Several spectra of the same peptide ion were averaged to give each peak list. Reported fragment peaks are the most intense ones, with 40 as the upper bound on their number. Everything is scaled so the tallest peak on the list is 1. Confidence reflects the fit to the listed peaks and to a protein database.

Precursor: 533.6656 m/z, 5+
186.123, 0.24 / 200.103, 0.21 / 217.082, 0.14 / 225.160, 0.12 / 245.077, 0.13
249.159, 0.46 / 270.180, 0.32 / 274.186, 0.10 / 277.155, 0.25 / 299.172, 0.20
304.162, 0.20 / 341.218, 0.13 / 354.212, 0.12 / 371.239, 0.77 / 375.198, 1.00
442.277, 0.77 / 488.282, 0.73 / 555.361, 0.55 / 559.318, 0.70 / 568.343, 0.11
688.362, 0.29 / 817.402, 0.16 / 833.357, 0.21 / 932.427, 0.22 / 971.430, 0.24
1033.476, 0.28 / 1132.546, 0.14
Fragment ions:
* 186.123 = y3^2
* 249.159 = a2
* 274.186 = y2
* 277.155 = b2
* 354.212 = y3-NH3
* 371.239 = y3
* 442.277 = y4
* 555.361 = y5
* 971.430 = b16^2
Sequence: IYIQNVDHC[Carbamidomethyl]NTHSPFDPAIAPVR [good]
Mods: carbamidomethylation on C9; Elemental formula: C118H178N34O35S; Calculated mass: 2663.2915 Da; From protein: Ribonucleoside-diphosphate reductase 1 subunit alpha (nrdA, P00452); Taxon: Escherichia coli

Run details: The material is from Escherichia coli. Precursor fragmentation: HCD.